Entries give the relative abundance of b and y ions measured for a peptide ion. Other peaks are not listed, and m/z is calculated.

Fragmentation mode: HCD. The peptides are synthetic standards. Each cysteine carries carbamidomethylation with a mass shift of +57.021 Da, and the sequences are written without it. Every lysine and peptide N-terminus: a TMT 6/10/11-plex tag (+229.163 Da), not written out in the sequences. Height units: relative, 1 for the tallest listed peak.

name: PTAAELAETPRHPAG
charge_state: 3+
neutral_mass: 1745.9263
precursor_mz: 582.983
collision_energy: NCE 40
mz_array: [244.129,317.675,368.198,381.188,428.271,468.238,499.308,537.289,570.345,634.342,683.880,699.387,735.390,752.409,812.472,864.432,883.509,935.469,1012.551,1048.553,1113.599]
intensity_array: [0.26,0.02,0.01,0.05,0.09,0.01,0.35,0.03,0.45,0.32,0.23,1.00,0.15,0.07,0.20,0.16,0.07,0.17,0.05,0.03,0.03]
ann: ["y(3)","y(6)++","y(7)++","y(4)","b(2)","y(9)++","b(3)","y(5)","b(4)","y(6)","b(11)++","b(5)","y(7)","b(12)++","b(6)","y(8)","b(7)","y(9)","b(8)","y(10)","b(9)"]

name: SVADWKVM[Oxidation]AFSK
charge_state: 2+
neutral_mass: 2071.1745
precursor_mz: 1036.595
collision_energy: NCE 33
mz_array: [317.202,376.276,416.271,463.308,487.308,573.340,602.335,610.376,622.874,681.413,735.931,788.414,793.444,805.444,828.449,828.963,878.497,927.517,1145.672,1244.740,1470.854]
intensity_array: [0.18,0.31,0.24,0.26,0.20,0.05,1.00,0.25,0.07,0.24,0.79,0.15,0.07,0.08,0.08,0.05,0.07,0.16,0.28,0.20,0.13]
ann: ["b(1)","y(1)","b(2)","y(2)","b(3)","b(6)++","b(4)","y(3)","b(7)++","y(4)","y(8)++","b(5)","y(9)++","b(10)++","y(5)","y(10)++","y(11)++","y(6)","b(6)","b(7)","y(8)"]

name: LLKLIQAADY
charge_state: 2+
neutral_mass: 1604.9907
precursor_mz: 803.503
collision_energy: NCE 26
mz_array: [297.108,343.254,456.338,520.386,567.241,584.415,619.934,655.452,680.325,712.966,793.409,813.596,926.680,1039.764,1150.667,1167.823,1263.751]
intensity_array: [0.02,0.05,0.03,0.10,0.04,0.27,0.28,0.49,0.01,1.00,0.01,0.02,0.02,0.05,0.01,0.01,0.01]
ann: ["y(2)","b(1)","b(2)","b(5)++","y(5)","b(6)++","b(7)++","b(8)++","y(6)","b(9)++","y(7)","b(3)","b(4)","b(5)","y(8)","b(6)","y(9)"]

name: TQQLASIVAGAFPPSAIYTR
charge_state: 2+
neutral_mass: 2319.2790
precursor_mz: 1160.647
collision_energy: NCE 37
mz_array: [175.119,276.167,331.218,439.230,459.276,552.314,587.335,623.351,700.419,710.383,771.456,807.436,858.488,904.489,971.572,1051.557,1070.641,1122.594,1141.678,1179.616,1198.699,1250.653,1269.736,1349.721,1416.805,1462.805,1549.837,1620.874]
intensity_array: [0.24,0.07,0.32,0.11,0.43,0.09,1.00,0.08,0.68,0.03,0.56,0.12,0.63,0.70,0.39,0.16,0.28,0.06,0.13,0.23,0.11,0.32,0.15,0.31,0.10,0.09,0.14,0.13]
ann: ["y(1)","y(2)","b(1)","y(3)","b(2)","y(4)","b(3)","y(5)","b(4)","y(6)","b(5)","y(7)","b(6)","y(8)","b(7)","y(9)","b(8)","y(10)","b(9)","y(11)","b(10)","y(12)","b(11)","y(13)","b(12)","y(14)","y(15)","y(16)"]

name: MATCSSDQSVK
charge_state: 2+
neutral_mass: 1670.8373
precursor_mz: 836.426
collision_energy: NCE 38
mz_array: [361.211,376.276,432.248,475.344,533.295,562.376,690.435,693.326,780.358,805.462,867.390,892.494,979.526,982.417,1110.476,1139.556,1197.508,1240.604,1296.576,1311.641]
intensity_array: [0.73,1.00,0.54,0.31,0.31,0.39,0.65,0.18,0.17,0.15,0.09,0.16,0.16,0.67,0.20,0.18,0.23,0.18,0.12,0.20]
ann: ["b(1)","y(1)","b(2)","y(2)","b(3)","y(3)","y(4)","b(4)","b(5)","y(5)","b(6)","y(6)","y(7)","b(7)","b(8)","y(8)","b(9)","y(9)","b(10)","y(10)"]

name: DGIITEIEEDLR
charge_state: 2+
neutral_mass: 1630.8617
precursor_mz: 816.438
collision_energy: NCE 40
mz_array: [175.119,288.203,345.197,402.219,403.230,515.303,532.273,628.387,661.315,729.434,774.399,858.477,903.442,971.561,1004.490,1100.604,1117.573,1287.679,1344.673]
intensity_array: [0.26,1.00,0.15,0.20,0.07,0.29,0.05,0.16,0.02,0.08,0.05,0.19,0.01,0.04,0.04,0.03,0.04,0.07,0.03]
ann: ["y(1)","y(2)","b(1)","b(2)","y(3)","b(3)","y(4)","b(4)","y(5)","b(5)","y(6)","b(6)","y(7)","b(7)","y(8)","b(8)","y(9)","y(11)","b(10)"]